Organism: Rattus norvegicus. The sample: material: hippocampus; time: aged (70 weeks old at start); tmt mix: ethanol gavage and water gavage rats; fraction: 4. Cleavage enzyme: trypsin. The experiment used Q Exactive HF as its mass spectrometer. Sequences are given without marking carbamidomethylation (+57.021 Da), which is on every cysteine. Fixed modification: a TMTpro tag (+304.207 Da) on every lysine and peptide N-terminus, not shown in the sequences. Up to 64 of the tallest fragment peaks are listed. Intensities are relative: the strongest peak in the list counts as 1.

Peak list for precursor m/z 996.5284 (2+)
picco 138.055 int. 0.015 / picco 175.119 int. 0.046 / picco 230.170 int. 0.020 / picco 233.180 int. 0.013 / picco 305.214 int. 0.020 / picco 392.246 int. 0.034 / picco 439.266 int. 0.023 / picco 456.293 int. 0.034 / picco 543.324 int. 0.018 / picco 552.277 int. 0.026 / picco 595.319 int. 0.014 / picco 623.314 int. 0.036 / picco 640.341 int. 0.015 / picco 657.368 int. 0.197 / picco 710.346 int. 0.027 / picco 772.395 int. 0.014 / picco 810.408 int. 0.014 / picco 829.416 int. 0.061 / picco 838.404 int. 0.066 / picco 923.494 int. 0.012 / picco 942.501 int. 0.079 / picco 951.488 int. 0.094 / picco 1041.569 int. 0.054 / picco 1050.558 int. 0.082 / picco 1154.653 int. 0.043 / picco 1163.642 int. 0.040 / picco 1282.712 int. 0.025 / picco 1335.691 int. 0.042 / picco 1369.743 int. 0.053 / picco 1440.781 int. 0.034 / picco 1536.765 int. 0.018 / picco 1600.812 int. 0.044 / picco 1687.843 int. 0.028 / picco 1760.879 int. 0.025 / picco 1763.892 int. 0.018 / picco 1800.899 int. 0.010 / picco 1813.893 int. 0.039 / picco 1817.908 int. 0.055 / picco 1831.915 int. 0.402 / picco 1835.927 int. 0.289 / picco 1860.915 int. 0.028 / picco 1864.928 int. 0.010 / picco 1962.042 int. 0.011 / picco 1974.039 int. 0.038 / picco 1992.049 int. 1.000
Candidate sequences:
- SCASQLVLGDNSPALR, 0.99
Mass error: -0.4 ppm
Matched intensity: 70%
Protein's organism: Rattus norvegicus
Neutral mass: 1991.042 Da
Stretches of unproven order: P13-L15
Peak identities: y1 at 175.12 | cleaved tag at 305.21 | b1 at 392.25 | y4-NH3 at 439.27 | y4 at 456.29 | y5 at 543.32 | b2 at 552.28 | a3 at 595.32 | b3 at 623.31 | y6-NH3 at 640.34 | y6 at 657.37 | b4 at 710.35 | y7 at 772.40 | a5 at 810.41 | y8 at 829.42 | b5 at 838.40 | a6 at 923.49 | y9 at 942.50 | b6 at 951.49 | y10 at 1041.57 | b7 at 1050.56 | y11 at 1154.65 | b8 at 1163.64 | y12 at 1282.71 | b10 at 1335.69 | y13 at 1369.74 | y14 at 1440.78 | b12 at 1536.77 | y15 at 1600.81 | b15-NH3 at 1800.90 | precursor at 1992.05